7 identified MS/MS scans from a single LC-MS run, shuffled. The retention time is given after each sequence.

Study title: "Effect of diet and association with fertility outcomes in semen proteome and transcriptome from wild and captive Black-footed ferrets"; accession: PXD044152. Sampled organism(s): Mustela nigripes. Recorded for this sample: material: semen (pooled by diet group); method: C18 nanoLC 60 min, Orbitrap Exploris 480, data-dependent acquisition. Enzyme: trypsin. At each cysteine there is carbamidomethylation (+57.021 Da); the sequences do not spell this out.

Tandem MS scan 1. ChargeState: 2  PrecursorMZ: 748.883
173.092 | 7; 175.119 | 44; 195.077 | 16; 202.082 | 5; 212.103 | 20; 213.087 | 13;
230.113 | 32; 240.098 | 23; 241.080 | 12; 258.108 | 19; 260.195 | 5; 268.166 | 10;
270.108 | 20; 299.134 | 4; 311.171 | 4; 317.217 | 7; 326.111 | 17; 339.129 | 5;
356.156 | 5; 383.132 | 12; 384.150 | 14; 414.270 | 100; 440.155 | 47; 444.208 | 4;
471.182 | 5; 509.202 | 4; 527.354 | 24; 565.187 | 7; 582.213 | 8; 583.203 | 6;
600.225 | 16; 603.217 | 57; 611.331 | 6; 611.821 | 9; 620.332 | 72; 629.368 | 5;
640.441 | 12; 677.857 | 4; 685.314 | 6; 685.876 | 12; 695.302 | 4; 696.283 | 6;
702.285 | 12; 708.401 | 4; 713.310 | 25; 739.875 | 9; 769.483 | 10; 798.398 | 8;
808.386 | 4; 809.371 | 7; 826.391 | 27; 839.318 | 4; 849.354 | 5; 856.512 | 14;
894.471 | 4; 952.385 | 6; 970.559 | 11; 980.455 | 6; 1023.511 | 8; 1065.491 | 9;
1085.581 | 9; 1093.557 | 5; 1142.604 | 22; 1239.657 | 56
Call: QEPGDNSEILPGLK (confident)
Labelled peaks:
* 202.082 = internal-NS
* 230.113 = a2
* 240.098 = b2-H2O
* 241.080 = b2-NH3
* 258.108 = b2
* 260.195 = y2
* 268.166 = internal-LPG
* 270.108 = internal-PGD
* 317.217 = y3
* 384.150 = internal-PGDN
* 414.270 = y4
* 444.208 = internal-NSEI
* 471.182 = internal-PGDNS
* 509.202 = b5-H2O
* 527.354 = y5
* 600.225 = internal-PGDNSE
* 611.331 = y12-H2O^2
* 611.821 = y12-NH3^2
* 620.332 = y12^2
* 640.441 = y6
* 739.875 = precursor-H2O^2
* 769.483 = y7
* 839.318 = b8-H2O
* 856.512 = y8
* 970.559 = y9
* 1065.491 = b10-H2O
* 1085.581 = y10
* 1142.604 = y11
* 1239.657 = y12
RT: 28.0 min

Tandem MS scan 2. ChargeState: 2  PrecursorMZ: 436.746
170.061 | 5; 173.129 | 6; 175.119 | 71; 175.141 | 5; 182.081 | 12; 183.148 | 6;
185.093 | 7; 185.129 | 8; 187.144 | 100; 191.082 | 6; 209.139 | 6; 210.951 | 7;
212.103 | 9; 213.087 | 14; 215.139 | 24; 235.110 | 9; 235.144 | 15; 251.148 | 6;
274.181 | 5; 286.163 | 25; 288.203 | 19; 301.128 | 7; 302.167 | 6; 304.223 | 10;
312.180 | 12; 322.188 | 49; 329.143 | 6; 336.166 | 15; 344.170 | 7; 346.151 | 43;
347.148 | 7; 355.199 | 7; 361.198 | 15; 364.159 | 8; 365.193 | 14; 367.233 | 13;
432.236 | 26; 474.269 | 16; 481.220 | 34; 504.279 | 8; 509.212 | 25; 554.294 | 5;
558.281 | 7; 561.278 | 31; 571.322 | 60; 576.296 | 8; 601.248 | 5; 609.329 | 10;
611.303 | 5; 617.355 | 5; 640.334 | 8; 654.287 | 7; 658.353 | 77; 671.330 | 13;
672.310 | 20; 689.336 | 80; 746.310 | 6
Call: TLSPGELR (confident)
Labelled peaks:
* 175.119 = y1
* 185.093 = internal-SP
* 187.144 = a2
* 215.139 = b2
* 286.163 = y5^2
* 288.203 = y2
* 355.199 = internal-LSPG
* 474.269 = y4
* 554.294 = y5-NH3
* 571.322 = y5
* 658.353 = y6
RT: 13.5 min

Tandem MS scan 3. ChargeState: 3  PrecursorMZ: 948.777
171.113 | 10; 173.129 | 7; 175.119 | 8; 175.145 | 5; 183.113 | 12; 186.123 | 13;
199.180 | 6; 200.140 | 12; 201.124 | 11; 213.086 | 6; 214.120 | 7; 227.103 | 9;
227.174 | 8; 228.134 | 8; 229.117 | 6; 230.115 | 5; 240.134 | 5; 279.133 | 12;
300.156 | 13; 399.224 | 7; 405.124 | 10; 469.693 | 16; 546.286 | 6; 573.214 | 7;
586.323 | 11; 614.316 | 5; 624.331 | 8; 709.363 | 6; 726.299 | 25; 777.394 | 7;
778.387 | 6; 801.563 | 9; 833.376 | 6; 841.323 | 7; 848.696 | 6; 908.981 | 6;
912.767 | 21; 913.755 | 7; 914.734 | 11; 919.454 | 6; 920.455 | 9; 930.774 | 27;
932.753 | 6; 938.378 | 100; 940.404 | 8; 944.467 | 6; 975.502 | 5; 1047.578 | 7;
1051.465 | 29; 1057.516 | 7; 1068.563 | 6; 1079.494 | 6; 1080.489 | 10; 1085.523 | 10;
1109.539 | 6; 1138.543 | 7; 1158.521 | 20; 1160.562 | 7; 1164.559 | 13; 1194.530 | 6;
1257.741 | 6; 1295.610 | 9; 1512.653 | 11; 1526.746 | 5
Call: GLEVFYPELGNIGCMIIPDCNNYR (confident)
Labelled peaks:
* 171.113 = b2
* 175.119 = y1
* 300.156 = b3
* 399.224 = b4
* 469.693 = y7^2
* 546.286 = b5
* 709.363 = b6
* 726.299 = y5
* 841.323 = y6
* 938.378 = y7
* 1051.465 = y8
* 1164.559 = y9
* 1512.653 = y12
RT: 48.4 min

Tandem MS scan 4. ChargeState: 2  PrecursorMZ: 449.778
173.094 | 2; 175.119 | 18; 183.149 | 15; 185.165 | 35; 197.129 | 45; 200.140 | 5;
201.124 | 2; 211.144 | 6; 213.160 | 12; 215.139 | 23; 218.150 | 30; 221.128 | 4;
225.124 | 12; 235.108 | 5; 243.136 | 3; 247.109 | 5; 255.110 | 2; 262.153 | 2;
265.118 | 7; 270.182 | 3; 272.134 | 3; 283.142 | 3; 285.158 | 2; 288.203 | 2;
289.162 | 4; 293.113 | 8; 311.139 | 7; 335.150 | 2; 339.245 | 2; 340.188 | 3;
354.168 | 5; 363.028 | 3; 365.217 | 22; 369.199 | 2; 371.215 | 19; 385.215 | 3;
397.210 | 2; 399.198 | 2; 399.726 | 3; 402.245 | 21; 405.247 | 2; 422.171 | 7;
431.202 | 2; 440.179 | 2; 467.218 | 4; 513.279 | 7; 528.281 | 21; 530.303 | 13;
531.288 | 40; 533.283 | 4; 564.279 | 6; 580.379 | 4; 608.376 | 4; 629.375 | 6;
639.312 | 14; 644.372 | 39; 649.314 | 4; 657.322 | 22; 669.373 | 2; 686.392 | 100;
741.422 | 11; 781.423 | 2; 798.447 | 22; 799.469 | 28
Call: VLGVQNLR (confident)
Labelled peaks:
* 175.119 = y1
* 185.165 = a2
* 213.160 = b2
* 270.182 = b3
* 288.203 = y2
* 385.215 = y3-NH3
* 399.198 = internal-GVQN
* 402.245 = y3
* 513.279 = y4-NH3
* 530.303 = y4
* 629.375 = y5
* 669.373 = y6-NH3
* 686.392 = y6
* 799.469 = y7
RT: 18.5 min

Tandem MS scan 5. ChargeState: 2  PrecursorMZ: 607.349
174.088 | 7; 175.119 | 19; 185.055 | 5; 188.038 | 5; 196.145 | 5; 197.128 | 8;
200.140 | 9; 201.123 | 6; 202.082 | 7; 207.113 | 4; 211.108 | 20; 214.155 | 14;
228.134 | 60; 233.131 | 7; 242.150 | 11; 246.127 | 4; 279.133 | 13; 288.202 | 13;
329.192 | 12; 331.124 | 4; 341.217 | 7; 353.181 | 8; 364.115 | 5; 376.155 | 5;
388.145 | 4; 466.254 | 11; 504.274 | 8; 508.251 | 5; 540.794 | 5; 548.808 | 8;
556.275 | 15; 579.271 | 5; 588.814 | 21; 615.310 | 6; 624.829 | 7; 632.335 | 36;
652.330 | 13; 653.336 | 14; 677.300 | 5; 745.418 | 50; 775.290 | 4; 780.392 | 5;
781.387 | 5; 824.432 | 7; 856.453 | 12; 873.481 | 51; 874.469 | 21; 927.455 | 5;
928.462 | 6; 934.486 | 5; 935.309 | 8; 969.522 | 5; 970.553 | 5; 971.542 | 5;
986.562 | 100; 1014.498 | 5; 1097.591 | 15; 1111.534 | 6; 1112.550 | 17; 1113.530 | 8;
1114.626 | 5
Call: VQLQLQSELR (confident)
Labelled peaks:
* 175.119 = y1
* 200.140 = a2
* 211.108 = b2-NH3
* 214.155 = internal-QL-CO
* 228.134 = b2
* 242.150 = internal-QL
* 288.202 = y2
* 341.217 = b3
* 504.274 = y4
* 548.808 = y9-H2O^2
* 615.310 = y5-NH3
* 632.335 = y5
* 745.418 = y6
* 856.453 = y7-NH3
* 873.481 = y7
* 969.522 = y8-NH3
* 986.562 = y8
* 1097.591 = y9-NH3
* 1114.626 = y9
Likely interfering peptide: NSEM(+15.99)IDPSFQWHGPR, charge 3, m/z 606.27; its peaks: b2 202.082, y3 329.192, b3 331.124, y4 466.254, y5 652.330, y6 780.392, y7 927.455
RT: 25.9 min

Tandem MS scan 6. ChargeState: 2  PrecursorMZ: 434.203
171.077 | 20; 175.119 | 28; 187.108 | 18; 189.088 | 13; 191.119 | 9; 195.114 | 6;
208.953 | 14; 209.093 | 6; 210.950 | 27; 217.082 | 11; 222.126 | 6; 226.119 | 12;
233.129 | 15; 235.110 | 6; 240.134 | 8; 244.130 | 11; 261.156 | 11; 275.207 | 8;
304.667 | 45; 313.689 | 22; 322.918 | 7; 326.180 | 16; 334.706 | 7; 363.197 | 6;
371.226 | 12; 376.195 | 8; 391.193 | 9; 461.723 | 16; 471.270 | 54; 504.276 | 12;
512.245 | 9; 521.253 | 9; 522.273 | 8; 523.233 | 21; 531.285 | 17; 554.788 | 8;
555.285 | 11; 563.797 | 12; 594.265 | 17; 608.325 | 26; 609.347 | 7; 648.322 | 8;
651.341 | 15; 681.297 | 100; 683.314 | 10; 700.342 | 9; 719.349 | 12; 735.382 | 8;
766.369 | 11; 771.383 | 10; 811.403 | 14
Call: SVSACSTR (confident)
Labelled peaks:
* 175.119 = y1
* 187.108 = b2
* 363.197 = y3
* 523.233 = y4
* 594.265 = y5
* 681.297 = y6
RT: 8.1 min

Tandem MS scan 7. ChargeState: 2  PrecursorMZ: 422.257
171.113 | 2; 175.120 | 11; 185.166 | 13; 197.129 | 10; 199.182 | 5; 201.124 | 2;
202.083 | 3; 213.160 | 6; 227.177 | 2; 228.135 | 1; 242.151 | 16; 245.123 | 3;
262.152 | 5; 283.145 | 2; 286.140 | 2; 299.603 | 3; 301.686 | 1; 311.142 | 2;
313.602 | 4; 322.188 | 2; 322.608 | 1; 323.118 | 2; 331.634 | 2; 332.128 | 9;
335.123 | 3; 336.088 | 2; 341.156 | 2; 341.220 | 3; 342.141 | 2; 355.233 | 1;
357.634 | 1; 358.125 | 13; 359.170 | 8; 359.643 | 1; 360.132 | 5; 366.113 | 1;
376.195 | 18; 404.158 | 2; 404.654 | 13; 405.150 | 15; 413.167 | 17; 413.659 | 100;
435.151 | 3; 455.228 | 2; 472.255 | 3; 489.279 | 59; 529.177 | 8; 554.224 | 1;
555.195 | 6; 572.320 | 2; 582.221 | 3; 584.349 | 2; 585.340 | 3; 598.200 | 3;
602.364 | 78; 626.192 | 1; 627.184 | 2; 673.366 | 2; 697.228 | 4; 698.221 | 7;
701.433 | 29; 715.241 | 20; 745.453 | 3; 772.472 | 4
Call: AAVLINSR (confident)
Labelled peaks:
* 171.113 = internal-AV
* 175.120 = y1
* 185.166 = internal-VL-CO
* 199.182 = internal-LI-CO
* 202.083 = internal-NS
* 213.160 = internal-VL
* 227.177 = internal-LI
* 228.135 = internal-IN
* 242.151 = b3
* 245.123 = y2-NH3
* 262.152 = y2
* 301.686 = y5^2
* 341.220 = internal-LIN
* 355.233 = b4
* 359.170 = y3-NH3
* 376.195 = y3
* 472.255 = y4-NH3
* 489.279 = y4
* 584.349 = y5-H2O
* 585.340 = y5-NH3
* 602.364 = y5
* 701.433 = y6
* 772.472 = y7
RT: 12.1 min